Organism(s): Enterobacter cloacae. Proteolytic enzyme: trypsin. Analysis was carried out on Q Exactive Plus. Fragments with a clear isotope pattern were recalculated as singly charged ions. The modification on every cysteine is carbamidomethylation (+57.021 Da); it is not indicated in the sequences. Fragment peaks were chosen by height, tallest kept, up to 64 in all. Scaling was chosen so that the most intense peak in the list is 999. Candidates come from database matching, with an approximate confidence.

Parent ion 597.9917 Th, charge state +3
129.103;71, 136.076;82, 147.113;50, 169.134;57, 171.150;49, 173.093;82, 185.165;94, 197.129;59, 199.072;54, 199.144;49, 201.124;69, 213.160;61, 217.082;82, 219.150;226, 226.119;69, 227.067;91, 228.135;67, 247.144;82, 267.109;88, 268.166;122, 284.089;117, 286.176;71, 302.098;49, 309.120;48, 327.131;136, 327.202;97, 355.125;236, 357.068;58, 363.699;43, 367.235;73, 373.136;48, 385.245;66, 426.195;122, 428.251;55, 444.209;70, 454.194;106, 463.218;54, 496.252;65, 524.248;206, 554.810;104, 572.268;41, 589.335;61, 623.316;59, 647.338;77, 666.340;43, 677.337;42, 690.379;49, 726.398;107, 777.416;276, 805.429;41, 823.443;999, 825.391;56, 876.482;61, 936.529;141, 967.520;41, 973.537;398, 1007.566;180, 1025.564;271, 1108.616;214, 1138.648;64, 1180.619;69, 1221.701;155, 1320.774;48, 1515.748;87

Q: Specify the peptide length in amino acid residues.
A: 18 residues long.

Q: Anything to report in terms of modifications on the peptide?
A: Modifications to report: none.

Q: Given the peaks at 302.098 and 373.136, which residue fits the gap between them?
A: Between the peaks lies a gap of 71.038, matching alanine (A), for which the residue mass is 71.037.

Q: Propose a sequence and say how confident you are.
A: EDGAVVITALPHQVSGAK (confidence 0.99)

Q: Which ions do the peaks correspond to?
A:
129.10: y(1)-H2O+
147.11: y(1)+
171.15: internal VV-CO
173.09: y(4)-NH3++
185.17: internal VI-CO
199.14: internal VV
201.12: y(2)-NH3+
213.16: internal VI
217.08: a(2)+
227.07: b(2)-H2O+
228.14: internal QV
268.17: internal ITA-H2O
284.09: b(3)-H2O+
286.18: internal ITA
302.10: b(3)+
327.20: internal GAVV
355.13: b(4)-H2O+
363.70: y(7)++
373.14: b(4)+
385.25: internal VITA
454.19: b(5)-H2O+
554.81: y(11)++
589.34: y(6)+
726.40: y(7)+
805.43: y(8)-H2O+
823.44: y(8)+
936.53: y(9)+
1007.57: y(10)+
1108.62: y(11)+
1221.70: y(12)+
1320.77: y(13)+

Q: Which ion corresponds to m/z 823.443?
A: m/z 823.443 is identified as y(8)+, representing the last 8 residues (PHQVSGAK), charge 1+.

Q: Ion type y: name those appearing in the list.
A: y1, y6, y7, y8, y9, y10, y11, y12 and y13.